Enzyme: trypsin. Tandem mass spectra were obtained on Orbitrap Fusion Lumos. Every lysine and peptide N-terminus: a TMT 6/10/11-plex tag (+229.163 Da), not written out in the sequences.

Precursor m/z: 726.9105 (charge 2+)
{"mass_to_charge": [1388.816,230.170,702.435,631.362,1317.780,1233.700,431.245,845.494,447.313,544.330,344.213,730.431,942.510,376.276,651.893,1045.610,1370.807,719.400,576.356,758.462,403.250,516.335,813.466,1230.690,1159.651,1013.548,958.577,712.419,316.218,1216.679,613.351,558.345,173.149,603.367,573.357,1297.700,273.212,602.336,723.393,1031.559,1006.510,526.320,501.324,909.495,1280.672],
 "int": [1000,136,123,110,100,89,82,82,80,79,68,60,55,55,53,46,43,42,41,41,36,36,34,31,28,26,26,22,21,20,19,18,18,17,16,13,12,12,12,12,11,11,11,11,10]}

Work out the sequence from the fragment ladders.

The precursor's neutral mass is 1451.806 Da, given m/z 726.9105 and charge 2+.

y ions, from the C-terminus, starting at water plus a proton (19.018):
y1 376.276: +357.258 = K(+229.16)
y2 447.313: +71.037 = A
y3 576.356: +129.043 = E
y4 723.393: +147.037 = M(+15.99)
y6 909.495: +186.102 = a gap consistent with S + V
Last y ion to MH+: 543.32 = a gap consistent with Q + W, after taking off the terminal +229.16

b ions, from the N-terminus, starting at a proton (1.007):
b1 344.213: +343.206 = N with the terminal +229.16
b2 431.245: +87.032 = S
b3 544.330: +113.085 = L/I
b4 631.362: +87.032 = S
b5 730.431: +99.069 = V
b7 1006.510: +276.079 = a gap consistent with E + M(+15.99)
The whole peptide (MH+ - H2O) lies 428.29 above the last b ion, matching a gap consistent with A + K(+229.16)

Match = NSLSVM(ox)EAK, mass (calc.) = 1451.806 Da. Note that the steps do not separate L from I.

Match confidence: 99%
Fragment assignments:
- tag ion, 230.170
- a1, 316.218
- b1, 344.213
- y1, 376.276
- a2, 403.250
- b2, 431.245
- y2, 447.313
- a3, 516.335
- b3-H2O, 526.320
- b3, 544.330
- y3-H2O, 558.345
- y3, 576.356
- a4, 603.367
- b4-H2O, 613.351
- b4, 631.362
- a5, 702.435
- b5-H2O, 712.419
- y4, 723.393
- b5, 730.431
- y5-CH4SO, 758.462
- b6-CH4SO, 813.466
- y6-CH4SO, 845.494
- y6, 909.495
- b7-CH4SO, 942.510
- y7-CH4SO, 958.577
- b7, 1006.510
- b8-CH4SO, 1013.548
- y8-CH4SO, 1045.610